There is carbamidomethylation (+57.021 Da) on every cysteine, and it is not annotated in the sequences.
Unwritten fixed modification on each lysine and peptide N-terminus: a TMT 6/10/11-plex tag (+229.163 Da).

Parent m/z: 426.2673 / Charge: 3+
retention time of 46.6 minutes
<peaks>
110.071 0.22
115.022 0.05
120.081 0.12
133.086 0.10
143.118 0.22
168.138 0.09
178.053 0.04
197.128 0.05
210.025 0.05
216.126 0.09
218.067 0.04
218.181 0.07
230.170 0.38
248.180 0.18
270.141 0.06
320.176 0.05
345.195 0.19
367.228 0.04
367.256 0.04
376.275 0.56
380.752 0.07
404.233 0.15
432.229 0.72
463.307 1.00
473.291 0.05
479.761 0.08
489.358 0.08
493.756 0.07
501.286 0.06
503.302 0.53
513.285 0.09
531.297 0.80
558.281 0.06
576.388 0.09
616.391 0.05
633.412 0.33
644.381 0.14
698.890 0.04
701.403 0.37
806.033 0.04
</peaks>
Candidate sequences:
1. DSVIGLSK: 99%
Elemental formula: C51[13C]8H103N11[15N]2O17 | Error: -0.3 ppm | Cleavages seen: 7 of 7 | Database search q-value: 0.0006 | Precursor neutral mass: 1275.780 Da
What each peak is:
  230.170 cleaved tag
  345.195 b1
  376.275 y1
  404.233 a2
  432.229 b2
  463.307 y2
  503.302 a3
  513.285 b3-H2O
  531.297 b3
  576.388 y3
  616.391 y4-NH3
  633.412 y4
  644.381 b4
  701.403 b5

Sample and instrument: Proteolysis: trypsin.